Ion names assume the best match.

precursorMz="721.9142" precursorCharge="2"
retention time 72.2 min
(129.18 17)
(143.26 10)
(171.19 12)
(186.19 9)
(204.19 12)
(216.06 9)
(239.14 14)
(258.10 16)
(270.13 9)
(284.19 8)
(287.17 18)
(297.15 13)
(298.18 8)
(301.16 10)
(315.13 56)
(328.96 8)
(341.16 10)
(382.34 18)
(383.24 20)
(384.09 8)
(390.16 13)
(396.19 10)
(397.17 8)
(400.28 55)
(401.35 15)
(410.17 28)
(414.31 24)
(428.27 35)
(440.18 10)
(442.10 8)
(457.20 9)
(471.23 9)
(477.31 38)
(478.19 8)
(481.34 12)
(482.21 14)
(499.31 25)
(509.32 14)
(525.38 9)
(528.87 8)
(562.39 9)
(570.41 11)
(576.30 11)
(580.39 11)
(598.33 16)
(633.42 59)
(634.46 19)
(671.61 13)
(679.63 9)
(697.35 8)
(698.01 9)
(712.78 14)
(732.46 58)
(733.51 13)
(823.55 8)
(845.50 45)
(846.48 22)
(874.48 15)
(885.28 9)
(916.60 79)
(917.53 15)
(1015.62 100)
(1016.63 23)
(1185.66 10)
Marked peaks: y2 +GK (204.19); y4 +AD (390.16); y5 +S (477.31); y6 +V (576.30); y7 +G (633.42); y8 +V (732.46); y9 +L (845.50); y10 +A (916.60); y11 +V (1015.62); y13 +GI (1185.66); b2 +LG (171.19); b3 +S (258.10); b4 +G (315.13); b5 +I (428.27); b7 +VA (598.33); y1-18 (129.18); y2-18 (186.19); y3-18 (301.16); b4-18 (297.15); b5-18 (410.17); b6-18 (509.32); b7-18 (580.39); a2 (143.26); a4 (287.17); a5 (400.28); a7 (570.41); parent-18^2+ (712.78); y5 isotope (478.19); y7 isotope (634.46); y8 isotope (733.51); y9 isotope (846.48); y10 isotope (917.53); y11 isotope (1016.63)
Candidates, best first:
#1 LGSGIVALVGVSADGK (near certain)
Mods: none; Formula: C63H111N17O21; Monoisotopic mass: 1441.8140 Da; Share of listed intensity explained: 71%; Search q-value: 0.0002; From protein: Alanine--tRNA ligase (alaS, A9W5Y4); Location: 812-827; Observed mass: 1441.814 Da; Residues whose order the peaks leave open: L1-G2, A13-D14, G15-K16

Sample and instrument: The sample was obtained from Methylorubrum extorquens PA1. Recorded for this sample: strain: PA1; material: bacterial cells. Proteins were cut into peptides with trypsin. MS instrument: Orbitrap Fusion | fragmentation: HCD. The fragment scans are low resolution (about ±0.5 m/z).